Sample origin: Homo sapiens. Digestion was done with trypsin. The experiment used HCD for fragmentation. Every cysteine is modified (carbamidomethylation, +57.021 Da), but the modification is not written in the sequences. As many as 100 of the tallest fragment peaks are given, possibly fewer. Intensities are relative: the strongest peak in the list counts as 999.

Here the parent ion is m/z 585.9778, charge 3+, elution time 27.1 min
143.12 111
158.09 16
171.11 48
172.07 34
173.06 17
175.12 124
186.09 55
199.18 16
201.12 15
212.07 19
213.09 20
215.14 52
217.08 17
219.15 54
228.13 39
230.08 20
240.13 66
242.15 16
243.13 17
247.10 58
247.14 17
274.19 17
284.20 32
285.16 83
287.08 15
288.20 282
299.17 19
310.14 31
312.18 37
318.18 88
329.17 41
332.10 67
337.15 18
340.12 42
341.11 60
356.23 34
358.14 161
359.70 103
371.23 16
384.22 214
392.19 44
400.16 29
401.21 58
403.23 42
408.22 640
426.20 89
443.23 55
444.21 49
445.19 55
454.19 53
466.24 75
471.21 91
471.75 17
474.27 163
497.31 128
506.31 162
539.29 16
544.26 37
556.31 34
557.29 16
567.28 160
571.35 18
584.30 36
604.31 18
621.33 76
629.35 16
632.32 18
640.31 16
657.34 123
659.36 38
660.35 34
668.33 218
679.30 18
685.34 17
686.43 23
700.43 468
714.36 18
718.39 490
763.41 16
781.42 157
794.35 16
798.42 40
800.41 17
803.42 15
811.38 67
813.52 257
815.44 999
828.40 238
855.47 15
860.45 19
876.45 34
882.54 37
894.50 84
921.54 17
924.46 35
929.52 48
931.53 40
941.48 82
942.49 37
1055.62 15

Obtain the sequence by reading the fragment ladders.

The precursor appears at m/z 585.9778 with charge 3+; its neutral mass is 1754.912 Da.

Starting from water plus a proton (19.018), the y series reads from the C-terminus:
y1 175.12: +156.10 = R
y(n) 506.31: +331.19 = a gap, not read here
y(n) 621.33: +115.02 = D
y(n) 718.39: +97.06 = P
y(n) 815.44: +97.05 = P
From the last y ion to the whole peptide (MH+): 940.48 = a gap, not read here

Here is the b series, read from the N-terminus and starting from a proton (1.007):
b(n) 171.11: +170.10 = a mass that would fit A + V, or G + L/I
b(n) 285.16: +114.05 = N
b(n) 384.22: +99.06 = V
b(n) 497.31: +113.09 = L/I
b(n) 657.34: +160.03 = C(+57.02)
b(n) 714.36: +57.02 = G
b(n) 828.40: +114.04 = N

Between the cleavages of b 828.40 and y 815.44, by the precursor mass: 113.09 = L/I

So far the sequence reads <170.10>NVLCGNLPPD<331.19>R, with masses in place of the unread parts. Leu and Ile weigh the same, so both are written L.

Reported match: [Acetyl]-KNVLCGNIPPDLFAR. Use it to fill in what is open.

[Acetyl]-K weighs 170.106, for the gap of 170.10.
LFA weighs 331.190, for the gap of 331.19.
Its calculated mass is 1754.914 Da, and the precursor gives 1754.912.

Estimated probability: 99%
Interpreted peaks: 175.12: y1; 506.31: y4; 621.33: y5; 718.39: y6; 359.70: y6 2+; 815.44: y7; 408.22: y7 2+; 171.11: b1; 285.16: b2; 384.22: b3; 497.31: b4; 657.34: b5; 329.17: b5 2+; 714.36: b6; 828.40: b7; 158.09: y1-NH3; 604.31: y5-NH3; 640.31: b5-NH3; 811.38: b7-NH3; 924.46: b8-NH3; 143.12: a1; 356.23: a3; 629.35: a5; 800.41: a7; 172.07: GN internal; 213.09: PD internal; 228.13: NI internal; 310.14: PPD internal; 332.10: CGN internal; 445.19: LCGN internal